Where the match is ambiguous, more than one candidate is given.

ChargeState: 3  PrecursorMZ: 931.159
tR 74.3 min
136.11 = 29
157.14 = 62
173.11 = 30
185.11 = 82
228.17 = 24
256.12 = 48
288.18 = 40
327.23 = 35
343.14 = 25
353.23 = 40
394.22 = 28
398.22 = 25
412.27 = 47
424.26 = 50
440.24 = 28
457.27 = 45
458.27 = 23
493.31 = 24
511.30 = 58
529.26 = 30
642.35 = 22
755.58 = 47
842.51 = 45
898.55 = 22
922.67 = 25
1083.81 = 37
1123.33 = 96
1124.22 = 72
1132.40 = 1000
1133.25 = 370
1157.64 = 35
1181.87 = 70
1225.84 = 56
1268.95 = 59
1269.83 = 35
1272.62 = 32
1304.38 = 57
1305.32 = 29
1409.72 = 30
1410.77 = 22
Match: ALASSVPGATTLLSLHDSEVSLNAPANR
Match confidence: confident
Elemental formula: C119H199N35O42
Cleavages seen: 12 of 27
Protein: NHS-like protein 1 (Nhsl1, Q8CAF4)
Protein positions: 481-508
Taxon: Mus musculus
Precursor neutral mass: 2790.455 Da
Matched peaks: 457.27 y4, 642.35 y6, 755.58 y7, 842.51 y8, 1157.64 y11, 1272.62 y12, 1409.72 y13, 1083.81 y21++, 1132.40 y22++, 1181.87 y23++, 1268.95 y25++, 1304.38 y26++, 185.11 b2, 256.12 b3, 529.26 b6, 440.24 y4-NH3, 1123.33 y22-H2O++, 412.27 b5-H2O, 228.17 a3, 1410.77 y13 isotope

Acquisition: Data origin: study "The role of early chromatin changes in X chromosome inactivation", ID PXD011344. The sample derives from Mus musculus. Experimental condition: strain: TX1072 female embryonic stem cell line or derived clone; material: embryonic stem cell nuclear extract; extract: anti-FLAG immunoprecipitation, on-bead digest. Digested with trypsin. Tandem mass spectra were obtained on Orbitrap Fusion by means of HCD fragmentation. MS2 resolution: low (0.5 m/z tolerance).